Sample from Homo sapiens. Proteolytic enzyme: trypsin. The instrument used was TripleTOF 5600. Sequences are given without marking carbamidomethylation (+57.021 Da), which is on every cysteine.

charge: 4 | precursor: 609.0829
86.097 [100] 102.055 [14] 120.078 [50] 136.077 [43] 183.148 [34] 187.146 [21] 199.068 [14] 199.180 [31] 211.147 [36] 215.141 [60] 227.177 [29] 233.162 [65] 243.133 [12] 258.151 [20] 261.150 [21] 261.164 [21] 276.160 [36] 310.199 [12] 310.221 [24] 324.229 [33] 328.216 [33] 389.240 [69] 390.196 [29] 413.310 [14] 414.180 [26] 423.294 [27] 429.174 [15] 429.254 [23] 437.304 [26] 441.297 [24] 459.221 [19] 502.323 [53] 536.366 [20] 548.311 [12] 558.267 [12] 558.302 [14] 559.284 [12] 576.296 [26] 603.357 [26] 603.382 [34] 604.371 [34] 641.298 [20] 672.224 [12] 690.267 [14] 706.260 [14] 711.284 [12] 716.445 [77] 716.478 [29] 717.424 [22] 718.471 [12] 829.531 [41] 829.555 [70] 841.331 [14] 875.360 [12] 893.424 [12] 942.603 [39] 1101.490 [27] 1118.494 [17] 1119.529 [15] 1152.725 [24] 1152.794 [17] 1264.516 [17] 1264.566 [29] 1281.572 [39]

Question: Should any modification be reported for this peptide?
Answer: No reportable modification.

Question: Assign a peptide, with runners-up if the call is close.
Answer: FLESVEGNQNYPLLLLTLLEK (0.99)

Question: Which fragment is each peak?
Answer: {"86.097": "imm L/I", "102.055": "imm E", "120.078": "imm F", "136.077": "imm Y", "199.180": "internal LL-CO", "227.177": "internal LL", "233.162": "a2", "243.133": "internal LE", "261.164": "b2", "276.160": "y2", "324.229": "internal PLL", "389.240": "y3", "390.196": "b3", "429.174": "internal EGNQ", "459.221": "b4-H2O", "502.323": "y4", "548.311": "a5", "558.302": "b5-H2O", "576.296": "b5", "603.382": "y5", "716.445": "y6", "829.531": "y7", "1101.490": "b10-NH3", "1118.494": "b10", "1264.566": "b11-NH3", "1281.572": "b11"}

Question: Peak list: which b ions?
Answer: b2, b3, b5, b10 and b11.

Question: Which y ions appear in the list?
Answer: y2, y3, y4, y5, y6 and y7.

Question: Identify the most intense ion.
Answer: The peak at m/z 86.097 is the ion imm L/I, which here means the immonium ion of leucine or isoleucine.

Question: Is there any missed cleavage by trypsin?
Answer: No missed sites.